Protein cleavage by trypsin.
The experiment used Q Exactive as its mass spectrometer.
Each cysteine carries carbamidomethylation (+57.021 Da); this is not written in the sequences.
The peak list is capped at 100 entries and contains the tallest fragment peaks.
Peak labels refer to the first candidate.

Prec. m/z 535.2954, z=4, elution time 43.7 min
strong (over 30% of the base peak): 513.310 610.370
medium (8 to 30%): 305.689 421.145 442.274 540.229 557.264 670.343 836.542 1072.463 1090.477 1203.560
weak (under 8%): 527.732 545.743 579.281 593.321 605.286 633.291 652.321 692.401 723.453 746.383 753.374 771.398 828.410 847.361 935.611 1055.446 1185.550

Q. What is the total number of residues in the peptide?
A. It has 20 residues.

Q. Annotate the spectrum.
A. 442.274 -> y4; 513.310 -> y5; 610.370 -> y6; 305.689 -> y6++; 723.453 -> y7; 836.542 -> y8; 935.611 -> y9; 557.264 -> b5; 670.343 -> b6; 771.398 -> b7; 828.410 -> b8; 1090.477 -> b10; 1203.560 -> b11; 540.229 -> b5-NH3; 652.321 -> b6-H2O; 753.374 -> b7-H2O; 1072.463 -> b10-H2O; 1185.550 -> b11-H2O

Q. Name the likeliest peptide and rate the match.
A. QLEDALTGM[Oxidation]DLVIIPAGIPR [0.99]

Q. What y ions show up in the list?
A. y4, y5, y6, y7, y8 and y9.

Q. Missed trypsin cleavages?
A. None present.

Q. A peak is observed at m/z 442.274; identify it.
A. That's y4 at m/z 442.274, in other words the last 4 residues (GIPR), charge 1+.

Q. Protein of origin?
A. Malate dehydrogenase 2, peroxisomal (PMDH2, Q9ZP05), residues 103 to 122; it is shared, with other genes numbering 1.